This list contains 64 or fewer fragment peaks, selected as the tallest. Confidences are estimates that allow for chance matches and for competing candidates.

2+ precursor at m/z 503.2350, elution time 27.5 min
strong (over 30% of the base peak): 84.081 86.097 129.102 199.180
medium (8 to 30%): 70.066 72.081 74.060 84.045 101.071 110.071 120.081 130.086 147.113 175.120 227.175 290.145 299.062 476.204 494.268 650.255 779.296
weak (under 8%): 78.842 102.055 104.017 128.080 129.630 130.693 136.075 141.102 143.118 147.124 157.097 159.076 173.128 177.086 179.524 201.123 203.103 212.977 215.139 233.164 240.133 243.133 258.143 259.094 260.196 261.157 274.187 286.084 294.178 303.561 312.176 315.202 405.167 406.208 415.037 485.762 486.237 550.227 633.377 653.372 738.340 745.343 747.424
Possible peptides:
* LLEC[+71.0371]ADDR - 0.99
Formula: C40H68N12O16S
Monoisotopic mass: 1004.4597 Da
Precursor mass error: -4.2 ppm
Bond coverage: 6 of 7
Neutral mass: 1004.455 Da
Identified fragments:
175.120,y1 +R
290.145,y2 +D
405.167,y3 +D
476.204,y4 +A
650.255,y5 +C[+71.0371]
779.296,y6 +E
227.175,b2 +LL
199.180,a2
84.045,immonium E-H2O
86.097,immonium L/I
102.055,immonium E

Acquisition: Sample species: Bos taurus. Experimental condition: strain: German Holstein; material: kidney cortex and medulla; medium: total mixed ration, 15% crude protein. Enzymatic digestion was performed using trypsin. Instrument = Q Exactive HF.